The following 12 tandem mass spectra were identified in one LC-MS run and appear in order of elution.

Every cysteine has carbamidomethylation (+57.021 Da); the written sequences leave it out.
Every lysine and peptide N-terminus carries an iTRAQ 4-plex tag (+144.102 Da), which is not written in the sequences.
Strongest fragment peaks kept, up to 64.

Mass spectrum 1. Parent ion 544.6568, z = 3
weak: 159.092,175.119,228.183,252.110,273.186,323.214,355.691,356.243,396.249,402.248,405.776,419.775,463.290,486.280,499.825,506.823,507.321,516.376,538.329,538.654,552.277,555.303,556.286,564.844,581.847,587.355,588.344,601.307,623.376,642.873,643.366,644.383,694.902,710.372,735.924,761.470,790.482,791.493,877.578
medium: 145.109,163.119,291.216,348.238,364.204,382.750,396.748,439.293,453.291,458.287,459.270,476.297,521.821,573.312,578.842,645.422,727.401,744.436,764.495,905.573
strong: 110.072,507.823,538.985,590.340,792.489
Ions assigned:
m/z 291.216: y1
m/z 348.238: y2
m/z 476.297: y3
m/z 590.340: y4
m/z 727.401: y5
m/z 364.204: y5++
m/z 694.902: y9++
m/z 516.376: b2
m/z 645.422: b3
m/z 323.214: b3++
m/z 792.489: b4
m/z 396.748: b4++
m/z 905.573: b5
m/z 453.291: b5++
m/z 521.821: b6++
m/z 578.842: b7++
m/z 642.873: b8++
m/z 458.287: y3-H2O
m/z 459.270: y3-NH3
m/z 573.312: y4-NH3
m/z 710.372: y5-NH3
m/z 355.691: y5-NH3++
m/z 764.495: a4
m/z 877.578: a5
m/z 538.654: precursor-H2O+++
m/z 538.985: precursor-NH3+++
m/z 252.110: int HN
m/z 402.248: int KE
m/z 110.072: imm. H
m/z 145.109: whole tag
First choice: VKEFLHNQGK, 0.99
Monoisotopic mass: 1630.9520 Da | Intensity explained: 70% | Residues whose order the peaks leave open: none

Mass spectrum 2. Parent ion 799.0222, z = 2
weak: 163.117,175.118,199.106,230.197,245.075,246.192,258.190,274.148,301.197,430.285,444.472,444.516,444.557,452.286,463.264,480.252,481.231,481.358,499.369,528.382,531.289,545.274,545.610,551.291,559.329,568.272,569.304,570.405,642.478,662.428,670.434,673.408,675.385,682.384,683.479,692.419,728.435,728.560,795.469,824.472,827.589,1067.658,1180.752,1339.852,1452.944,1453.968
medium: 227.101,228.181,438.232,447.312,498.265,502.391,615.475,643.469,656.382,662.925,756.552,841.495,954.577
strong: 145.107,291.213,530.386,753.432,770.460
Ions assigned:
m/z 291.213: y1
m/z 447.312: y2
m/z 673.408: y4
m/z 770.460: y5
m/z 841.495: y6
m/z 954.577: y7
m/z 1067.658: y8
m/z 1339.852: y9
m/z 670.434: y9++
m/z 258.190: b1
m/z 530.386: b2
m/z 643.469: b3
m/z 756.552: b4
m/z 827.589: b5
m/z 430.285: y2-NH3
m/z 559.329: y3-NH3
m/z 656.382: y4-NH3
m/z 753.432: y5-NH3
m/z 824.472: y6-NH3
m/z 230.197: a1
m/z 502.391: a2
m/z 615.475: a3
m/z 728.560: a4
m/z 199.106: int PE-CO
m/z 227.101: int PE
m/z 480.252: int PPER
m/z 499.369: int KII
m/z 570.405: int KIIA
m/z 145.107: whole tag
First choice: IKIIAPPERK, 0.90
Monoisotopic mass: 1596.0452 Da | Intensity explained: 69% | Residues whose order the peaks leave open: P7-E8

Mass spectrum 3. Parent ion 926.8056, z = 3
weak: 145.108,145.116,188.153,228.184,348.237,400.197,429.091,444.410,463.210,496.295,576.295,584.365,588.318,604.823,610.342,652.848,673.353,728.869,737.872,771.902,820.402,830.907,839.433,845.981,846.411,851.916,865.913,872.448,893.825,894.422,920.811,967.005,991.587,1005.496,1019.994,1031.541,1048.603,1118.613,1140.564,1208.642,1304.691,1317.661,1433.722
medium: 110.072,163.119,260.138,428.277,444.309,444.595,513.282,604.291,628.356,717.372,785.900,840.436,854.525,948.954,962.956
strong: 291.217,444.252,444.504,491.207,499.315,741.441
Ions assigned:
m/z 291.217: y1
m/z 428.277: y2
m/z 499.315: y3
m/z 628.356: y4
m/z 741.441: y5
m/z 854.525: y6
m/z 991.587: y7
m/z 496.295: y7++
m/z 1048.603: y8
m/z 1208.642: y9
m/z 604.823: y9++
m/z 673.353: y10++
m/z 737.872: y11++
m/z 830.907: y13++
m/z 967.005: y14++
m/z 1031.541: y15++
m/z 840.436: y19+++
m/z 260.138: b1
m/z 491.207: b3
m/z 604.291: b4
m/z 717.372: b5
m/z 846.411: b6
m/z 1118.613: b7
m/z 588.318: b8++
m/z 1304.691: b9
m/z 652.848: b9++
m/z 1433.722: b10
m/z 785.900: b11++
m/z 865.913: b12++
m/z 894.422: b13++
m/z 962.956: b14++
m/z 1140.564: b17++
m/z 610.342: y4-H2O
m/z 728.869: y11-H2O++
m/z 463.210: a3
m/z 576.295: a4
m/z 920.811: precursor-H2O+++
m/z 110.072: imm. H
First choice: DACIIEKGEEHCGHLIEAHK, 0.99
Monoisotopic mass: 2777.3954 Da | Intensity explained: 63% | Residues whose order the peaks leave open: A2-C3

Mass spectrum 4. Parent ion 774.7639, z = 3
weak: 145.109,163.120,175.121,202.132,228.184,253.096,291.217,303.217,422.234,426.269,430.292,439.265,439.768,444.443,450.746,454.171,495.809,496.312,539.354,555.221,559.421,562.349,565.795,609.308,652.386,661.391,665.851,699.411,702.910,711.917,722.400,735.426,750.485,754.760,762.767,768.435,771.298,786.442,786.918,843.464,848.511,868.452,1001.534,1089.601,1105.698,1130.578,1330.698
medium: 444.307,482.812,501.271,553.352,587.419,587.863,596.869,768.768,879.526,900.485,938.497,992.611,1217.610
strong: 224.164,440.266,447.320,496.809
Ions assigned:
m/z 175.121: y1
m/z 447.320: y2
m/z 224.164: y2++
m/z 562.349: y3
m/z 699.411: y4
m/z 786.442: y5
m/z 843.464: y6
m/z 422.234: y6++
m/z 900.485: y7
m/z 450.746: y7++
m/z 1001.534: y8
m/z 501.271: y8++
m/z 1130.578: y9
m/z 565.795: y9++
m/z 1217.610: y10
m/z 609.308: y10++
m/z 1330.698: y11
m/z 665.851: y11++
m/z 722.400: y12++
m/z 786.918: y13++
m/z 868.452: y14++
m/z 202.132: b1
m/z 587.419: b3
m/z 750.485: b4
m/z 879.526: b5
m/z 440.266: b5++
m/z 992.611: b6
m/z 496.809: b6++
m/z 1105.698: b7
m/z 553.352: b7++
m/z 596.869: b8++
m/z 661.391: b9++
m/z 711.917: b10++
m/z 938.497: b15++
m/z 430.292: y2-NH3
m/z 768.435: y5-H2O
m/z 587.863: b8-H2O++
m/z 652.386: b9-H2O++
m/z 702.910: b10-H2O++
m/z 559.421: a3
m/z 768.768: precursor-H2O+++
m/z 253.096: int HD
m/z 145.109: whole tag
First choice: GLKYELISETGGSHDKR, 0.99
Monoisotopic mass: 2321.2705 Da | Intensity explained: 83% | Residues whose order the peaks leave open: L2-K3

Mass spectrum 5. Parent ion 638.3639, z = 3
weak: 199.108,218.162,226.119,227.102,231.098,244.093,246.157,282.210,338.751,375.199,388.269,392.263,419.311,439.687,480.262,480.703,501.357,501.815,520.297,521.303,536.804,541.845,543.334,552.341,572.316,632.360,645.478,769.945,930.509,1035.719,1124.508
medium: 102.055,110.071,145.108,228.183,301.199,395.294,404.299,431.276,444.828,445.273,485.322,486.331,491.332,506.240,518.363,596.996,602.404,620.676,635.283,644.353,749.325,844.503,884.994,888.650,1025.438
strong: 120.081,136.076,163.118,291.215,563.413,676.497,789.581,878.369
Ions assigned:
m/z 291.215: y1
m/z 563.413: y2
m/z 282.210: y2++
m/z 676.497: y3
m/z 338.751: y3++
m/z 789.581: y4
m/z 395.294: y4++
m/z 888.650: y5
m/z 444.828: y5++
m/z 1035.719: y6
m/z 518.363: y6++
m/z 769.945: y10++
m/z 246.157: b1
m/z 375.199: b2
m/z 506.240: b3
m/z 635.283: b4
m/z 749.325: b5
m/z 878.369: b6
m/z 1025.438: b7
m/z 1124.508: b8
m/z 218.162: a1
m/z 632.360: precursor-H2O+++
m/z 244.093: int EN
m/z 102.055: imm. E
m/z 120.081: imm. F
m/z 145.108: whole tag
First choice: TEMENEFVLIKK, 0.99
Monoisotopic mass: 1912.0705 Da | Intensity explained: 54% | Residues whose order the peaks leave open: none

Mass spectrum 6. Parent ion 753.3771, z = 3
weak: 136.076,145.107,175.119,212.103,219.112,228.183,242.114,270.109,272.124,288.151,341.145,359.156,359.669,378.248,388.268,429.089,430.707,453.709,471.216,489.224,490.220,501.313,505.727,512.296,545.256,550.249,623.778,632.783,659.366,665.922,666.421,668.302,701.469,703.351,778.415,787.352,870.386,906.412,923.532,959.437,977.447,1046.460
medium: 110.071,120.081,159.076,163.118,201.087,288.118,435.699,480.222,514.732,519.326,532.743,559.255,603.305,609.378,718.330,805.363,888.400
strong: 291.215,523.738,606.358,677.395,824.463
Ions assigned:
m/z 291.215: y1
m/z 519.326: y3
m/z 606.358: y4
m/z 677.395: y5
m/z 824.463: y6
m/z 923.532: y7
m/z 490.220: b3
m/z 603.305: b4
m/z 718.330: b5
m/z 805.363: b6
m/z 906.412: b7
m/z 977.447: b8
m/z 501.313: y3-H2O
m/z 787.352: b6-H2O
m/z 888.400: b7-H2O
m/z 959.437: b8-H2O
m/z 1046.460: b9-H2O
m/z 159.076: int AS
m/z 201.087: int AE
m/z 219.112: int FA
m/z 270.109: int SAE-H2O
m/z 272.124: int AEA
m/z 288.118: int SAE
m/z 359.156: int ASAE
m/z 120.081: imm. F
First choice: ANCIDSTASAEAVFASEVK, 0.99
Monoisotopic mass: 2257.1140 Da | Intensity explained: 54% | Residues whose order the peaks leave open: A1-C3, S9-A12, E17-V18

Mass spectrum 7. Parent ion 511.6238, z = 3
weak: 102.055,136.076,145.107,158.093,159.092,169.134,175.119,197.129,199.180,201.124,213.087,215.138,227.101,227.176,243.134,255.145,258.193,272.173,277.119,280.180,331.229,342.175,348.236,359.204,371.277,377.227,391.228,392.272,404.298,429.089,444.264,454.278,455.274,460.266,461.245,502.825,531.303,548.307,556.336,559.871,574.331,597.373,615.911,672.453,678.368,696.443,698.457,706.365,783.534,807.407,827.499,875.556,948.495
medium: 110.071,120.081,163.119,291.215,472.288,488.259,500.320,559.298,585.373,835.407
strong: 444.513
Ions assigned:
m/z 175.119: y1
m/z 272.173: y2
m/z 359.204: y3
m/z 472.288: y4
m/z 585.373: y5
m/z 698.457: y6
m/z 827.499: y7
m/z 488.259: b4
m/z 559.298: b5
m/z 706.365: b6
m/z 835.407: b7
m/z 948.495: b8
m/z 158.093: y1-NH3
m/z 255.145: y2-NH3
m/z 342.175: y3-NH3
m/z 454.278: y4-H2O
m/z 460.266: a4
m/z 531.303: a5
m/z 678.368: a6
m/z 807.407: a7
m/z 199.180: int LI-CO
m/z 201.124: int LS
m/z 215.138: int EL-CO
m/z 227.176: int LI
m/z 243.134: int EL
m/z 277.119: int FE
m/z 102.055: imm. E
m/z 120.081: imm. F
First choice: ASGQAFELILSPR, 0.99
Monoisotopic mass: 1531.8480 Da | Intensity explained: 51% | Residues whose order the peaks leave open: A1-Q4

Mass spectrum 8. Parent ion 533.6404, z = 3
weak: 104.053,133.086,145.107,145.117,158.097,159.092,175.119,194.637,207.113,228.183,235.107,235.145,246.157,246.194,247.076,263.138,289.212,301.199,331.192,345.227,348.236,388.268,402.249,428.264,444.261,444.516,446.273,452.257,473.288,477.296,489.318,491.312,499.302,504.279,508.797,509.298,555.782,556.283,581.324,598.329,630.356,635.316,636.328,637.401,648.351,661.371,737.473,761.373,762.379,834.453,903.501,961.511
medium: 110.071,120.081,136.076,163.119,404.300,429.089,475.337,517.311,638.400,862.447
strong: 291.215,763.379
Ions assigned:
m/z 291.215: y1
m/z 404.300: y2
m/z 475.337: y3
m/z 638.400: y4
m/z 737.473: y5
m/z 246.157: b1
m/z 345.227: b2
m/z 446.273: b3
m/z 517.311: b4
m/z 648.351: b5
m/z 763.379: b6
m/z 862.447: b7
m/z 961.511: b8
m/z 428.264: b3-H2O
m/z 499.302: b4-H2O
m/z 489.318: a4
m/z 834.453: a7
m/z 207.113: int YA-CO
m/z 235.107: int YA
m/z 235.145: int VY-CO
m/z 247.076: int MD
m/z 263.138: int VY
m/z 104.053: imm. M
m/z 136.076: imm. Y
First choice: TVTAMDVVYALK, 0.99
Monoisotopic mass: 1597.8993 Da | Intensity explained: 66% | Residues whose order the peaks leave open: none

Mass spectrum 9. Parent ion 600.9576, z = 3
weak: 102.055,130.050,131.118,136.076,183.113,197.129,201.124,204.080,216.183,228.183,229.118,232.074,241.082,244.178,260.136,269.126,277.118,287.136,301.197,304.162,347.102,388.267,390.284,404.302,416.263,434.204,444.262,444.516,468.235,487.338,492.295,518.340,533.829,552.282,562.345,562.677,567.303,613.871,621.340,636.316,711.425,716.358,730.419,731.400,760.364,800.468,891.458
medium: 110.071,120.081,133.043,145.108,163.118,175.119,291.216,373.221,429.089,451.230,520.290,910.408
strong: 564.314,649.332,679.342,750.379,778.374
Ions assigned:
m/z 175.119: y1
m/z 304.162: y2
m/z 451.230: y3
m/z 564.314: y4
m/z 679.342: y5
m/z 750.379: y6
m/z 910.408: y7
m/z 244.178: b1
m/z 373.221: b2
m/z 520.290: b3
m/z 649.332: b4
m/z 778.374: b5
m/z 891.458: b6
m/z 287.136: y2-NH3
m/z 434.204: y3-NH3
m/z 760.364: b5-H2O
m/z 216.183: a1
m/z 492.295: a3
m/z 621.340: a4
m/z 201.124: int DL-CO
m/z 204.080: int CA-CO
m/z 229.118: int DL
m/z 232.074: int CA
m/z 277.118: int EF
m/z 347.102: int CAD
m/z 102.055: imm. E
m/z 120.081: imm. F
m/z 133.043: imm. C(cam)
m/z 145.108: whole tag
First choice: VEFEELCADLFER, 0.99
Monoisotopic mass: 1799.8522 Da | Intensity explained: 70% | Residues whose order the peaks leave open: none

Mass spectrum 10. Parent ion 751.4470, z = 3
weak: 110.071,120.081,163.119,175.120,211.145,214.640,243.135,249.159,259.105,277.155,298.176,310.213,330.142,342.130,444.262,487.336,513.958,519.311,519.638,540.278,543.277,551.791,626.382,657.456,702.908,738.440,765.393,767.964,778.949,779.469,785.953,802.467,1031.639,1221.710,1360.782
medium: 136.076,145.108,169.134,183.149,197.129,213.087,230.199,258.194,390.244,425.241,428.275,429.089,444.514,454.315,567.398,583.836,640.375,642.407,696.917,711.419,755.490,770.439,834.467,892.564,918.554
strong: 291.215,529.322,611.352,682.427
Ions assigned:
m/z 291.215: y1
m/z 428.275: y2
m/z 214.640: y2++
m/z 529.322: y3
m/z 642.407: y4
m/z 755.490: y5
m/z 918.554: y6
m/z 1031.639: y7
m/z 1360.782: y11
m/z 785.953: y13++
m/z 258.194: b1
m/z 454.315: b3
m/z 567.398: b4
m/z 682.427: b5
m/z 892.564: b7
m/z 834.467: y14-H2O++
m/z 230.199: a1
m/z 169.134: int PV-CO
m/z 183.149: int PI-CO
m/z 197.129: int PV
m/z 211.145: int PI
m/z 213.087: int DP
m/z 249.159: int LY-CO
m/z 259.105: int SGN
m/z 277.155: int LY
m/z 298.176: int PIS
m/z 310.213: int PVI
m/z 330.142: int SGNA
m/z 425.241: int PVID
m/z 540.278: int PISGNA
m/z 110.071: imm. H
m/z 136.076: imm. Y
m/z 145.108: whole tag
First choice: LPVIDPISGNALYILTHK, 0.99
Monoisotopic mass: 2251.3184 Da | Intensity explained: 65% | Residues whose order the peaks leave open: P2-V3, P6-I7, S8-A11

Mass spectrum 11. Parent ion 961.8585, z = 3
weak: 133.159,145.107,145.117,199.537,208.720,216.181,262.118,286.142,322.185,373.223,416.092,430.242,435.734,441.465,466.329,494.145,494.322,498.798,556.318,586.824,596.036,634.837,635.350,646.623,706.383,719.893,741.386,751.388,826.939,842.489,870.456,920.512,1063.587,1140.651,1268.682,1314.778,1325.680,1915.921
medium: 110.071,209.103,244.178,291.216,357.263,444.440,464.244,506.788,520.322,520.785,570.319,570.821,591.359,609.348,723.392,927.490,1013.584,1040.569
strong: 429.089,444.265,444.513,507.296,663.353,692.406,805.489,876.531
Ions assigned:
m/z 291.216: y1
m/z 520.322: y3
m/z 591.359: y4
m/z 692.406: y5
m/z 805.489: y6
m/z 876.531: y7
m/z 1013.584: y8
m/z 507.296: y8++
m/z 244.178: b1
m/z 357.263: b2
m/z 494.322: b3
m/z 609.348: b4
m/z 723.392: b5
m/z 870.456: b6
m/z 435.734: b6++
m/z 927.490: b7
m/z 464.244: b7++
m/z 1040.569: b8
m/z 520.785: b8++
m/z 570.319: b9++
m/z 1268.682: b10
m/z 634.837: b10++
m/z 1325.680: b11
m/z 663.353: b11++
m/z 719.893: b12++
m/z 826.939: b14-H2O++
m/z 216.181: a1
m/z 466.329: a3
m/z 209.103: int HA
m/z 262.118: int NF
m/z 286.142: int VEG
m/z 322.185: int HAI
m/z 110.071: imm. H
m/z 570.821: b9++ iso1
First choice: VIHDNFGIVEGLMTTVHAITATQK, 0.99
Monoisotopic mass: 2882.5568 Da | Intensity explained: 65% | Residues whose order the peaks leave open: M13-V16, T22-Q23

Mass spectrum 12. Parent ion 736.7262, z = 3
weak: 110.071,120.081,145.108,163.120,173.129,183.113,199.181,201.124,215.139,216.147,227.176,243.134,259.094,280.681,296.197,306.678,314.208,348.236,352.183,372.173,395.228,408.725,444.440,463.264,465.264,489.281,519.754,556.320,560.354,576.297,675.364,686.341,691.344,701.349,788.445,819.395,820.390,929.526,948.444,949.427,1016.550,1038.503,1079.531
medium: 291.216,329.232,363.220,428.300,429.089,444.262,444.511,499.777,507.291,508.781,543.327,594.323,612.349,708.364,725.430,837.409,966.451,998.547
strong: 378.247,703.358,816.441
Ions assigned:
m/z 291.216: y1
m/z 378.247: y2
m/z 507.291: y3
m/z 594.323: y4
m/z 708.364: y5
m/z 837.409: y6
m/z 966.451: y7
m/z 1079.531: y8
m/z 216.147: b1
m/z 329.232: b2
m/z 428.300: b3
m/z 543.327: b4
m/z 703.358: b5
m/z 816.441: b6
m/z 929.526: b7
m/z 1016.550: b8
m/z 489.281: y3-H2O
m/z 691.344: y5-NH3
m/z 819.395: y6-H2O
m/z 820.390: y6-NH3
m/z 948.444: y7-H2O
m/z 949.427: y7-NH3
m/z 998.547: b8-H2O
m/z 675.364: a5
m/z 788.445: a6
m/z 173.129: int IS-CO
m/z 183.113: int IS-H2O
m/z 199.181: int II-CO
m/z 201.124: int IS
m/z 215.139: int IE-CO
m/z 227.176: int II
m/z 243.134: int IE
m/z 259.094: int EE
m/z 296.197: int IIS-H2O
m/z 314.208: int IIS
First choice: AIVDCIISIIEENSESK, 0.99
Monoisotopic mass: 2207.1599 Da | Intensity explained: 64% | Residues whose order the peaks leave open: none

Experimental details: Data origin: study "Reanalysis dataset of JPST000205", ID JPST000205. The sample was prepared from Homo sapiens. iTRAQ 4-plex labelled peptides from HCT116 clones, SCX fractionation, reversed-phase LC-MS/MS on LTQ Orbitrap Velos with HCD (and CID) fragmentation. Sample details: strain: HCT116; material: cells; health: colorectal cancer; itraq mix: metastatic clone (116, 117) vs non-metastatic parent clone (114, 115). The digestion used trypsin. The data come from LTQ Orbitrap Velos.